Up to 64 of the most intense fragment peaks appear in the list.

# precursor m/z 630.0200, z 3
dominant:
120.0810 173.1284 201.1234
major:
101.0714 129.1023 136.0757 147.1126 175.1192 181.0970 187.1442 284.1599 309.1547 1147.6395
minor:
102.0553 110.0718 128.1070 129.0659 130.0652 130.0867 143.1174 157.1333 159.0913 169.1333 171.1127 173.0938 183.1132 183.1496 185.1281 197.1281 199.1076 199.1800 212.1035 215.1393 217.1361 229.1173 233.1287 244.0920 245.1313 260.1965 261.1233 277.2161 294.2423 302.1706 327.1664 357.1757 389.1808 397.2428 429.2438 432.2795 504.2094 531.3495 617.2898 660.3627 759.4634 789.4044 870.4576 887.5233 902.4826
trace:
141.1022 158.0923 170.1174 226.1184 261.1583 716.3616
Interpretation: TVTIPTQPYQDIVTALK (99%)
Formula: C86H142N20O27
Calculated mass: 1887.0353 Da
Mass error: +1.5 ppm
Intensity explained: 54%
Protein: Wings apart-like protein homolog (WAPL, Q7Z5K2)
Stretches of unproven order: T1-V2, I4-Q7, P8-Y9, D11-I12, T14-A15
Annotated peaks: y1 +K at 147.1126, y2 +L at 260.1965, y4 +TA at 432.2795, y5 +V at 531.3495, y7 +DI at 759.4634, y8 +Q at 887.5233, y10 +PY at 1147.6395, b2 +TV at 201.1234, b3 +T at 302.1706, y1-H2O at 129.1023, y1-NH3 at 130.0867, b2-H2O at 183.1132, b3-H2O at 284.1599, b4-H2O at 397.2428, a2 at 173.1284, internal PTQ-H2O at 309.1547, internal PTQ at 327.1664, internal QDI at 357.1757, internal QPY at 389.1808, internal PYQD at 504.2094, internal PYQDI at 617.2898, internal PYQDIV at 716.3616, Q immonium at 101.0714, Y immonium at 136.0757

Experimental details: Organism(s): Homo sapiens. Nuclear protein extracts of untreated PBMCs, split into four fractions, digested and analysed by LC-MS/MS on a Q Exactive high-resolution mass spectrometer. Sample conditions: material: peripheral blood mononuclear cells; treatment: untreated control; extract: nuclear proteins; method: Q Exactive LC-MS/MS. The protease here was trypsin. The experiment used HCD for fragmentation.